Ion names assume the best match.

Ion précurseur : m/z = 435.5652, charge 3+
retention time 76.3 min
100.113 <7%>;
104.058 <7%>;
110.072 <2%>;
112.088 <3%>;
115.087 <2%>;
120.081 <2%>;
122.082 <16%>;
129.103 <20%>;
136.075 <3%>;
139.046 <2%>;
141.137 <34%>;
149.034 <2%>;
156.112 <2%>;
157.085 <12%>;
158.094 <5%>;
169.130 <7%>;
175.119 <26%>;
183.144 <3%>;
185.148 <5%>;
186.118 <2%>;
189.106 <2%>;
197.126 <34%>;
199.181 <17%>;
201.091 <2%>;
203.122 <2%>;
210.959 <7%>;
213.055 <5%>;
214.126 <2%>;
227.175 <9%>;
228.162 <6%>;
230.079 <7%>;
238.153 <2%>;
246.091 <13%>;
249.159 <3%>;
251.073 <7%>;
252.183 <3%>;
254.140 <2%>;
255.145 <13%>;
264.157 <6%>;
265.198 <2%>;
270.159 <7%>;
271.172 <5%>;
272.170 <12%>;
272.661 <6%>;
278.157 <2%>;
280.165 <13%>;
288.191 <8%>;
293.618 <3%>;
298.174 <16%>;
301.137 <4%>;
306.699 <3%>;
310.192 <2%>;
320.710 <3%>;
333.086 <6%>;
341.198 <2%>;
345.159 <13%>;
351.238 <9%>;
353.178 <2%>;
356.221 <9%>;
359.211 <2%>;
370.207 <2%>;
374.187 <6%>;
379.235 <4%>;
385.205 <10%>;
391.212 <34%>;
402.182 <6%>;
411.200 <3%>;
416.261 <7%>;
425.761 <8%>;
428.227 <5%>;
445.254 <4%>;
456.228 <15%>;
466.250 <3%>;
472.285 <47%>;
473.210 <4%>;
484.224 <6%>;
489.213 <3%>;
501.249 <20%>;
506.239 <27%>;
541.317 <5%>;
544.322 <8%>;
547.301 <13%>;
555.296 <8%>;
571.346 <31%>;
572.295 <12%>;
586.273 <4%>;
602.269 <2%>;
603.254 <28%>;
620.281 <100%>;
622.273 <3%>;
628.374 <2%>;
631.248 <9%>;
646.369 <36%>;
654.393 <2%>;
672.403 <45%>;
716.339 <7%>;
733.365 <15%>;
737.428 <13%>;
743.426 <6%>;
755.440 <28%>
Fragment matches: 175.119 [y(1)+], 391.212 [y(3)+], 506.239 [y(4)+], 620.281 [y(5)+], 733.365 [y(6)+], 359.211 [b(3)+], 158.094 [y(1)-NH3+], 374.187 [y(3)-NH3+], 489.213 [y(4)-NH3+], 602.269 [y(5)-H2O+], 603.254 [y(5)-NH3+], 716.339 [y(6)-NH3+], 341.198 [b(3)-H2O+], 456.228 [b(4)-NH3+], 555.296 [b(5)-NH3+], 333.086 [int(NDC)], 345.159 [int(MNV)], 112.088 [imm R-NH3]
Putative IDs:
#1 VKMNVLNDCLR (confident)
Modified residues: none; Precursor error: -0.2 ppm; Intensity explained: 29%; Observed mass: 1303.674 Da; Order not shown by the fragments: V1-M3, N4-V5, C9-L10

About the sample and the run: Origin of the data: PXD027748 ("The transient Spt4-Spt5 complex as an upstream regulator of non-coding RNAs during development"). The sample was sourced from Paramecium tetraurelia. The sample: material: whole-cell extract; time: beginning of sexual cycle (meiosis); medium: WGP medium, then starved; extract: anti-FLAG immunoprecipitate. Proteins were digested with trypsin. The mass spectrometer was Q Exactive.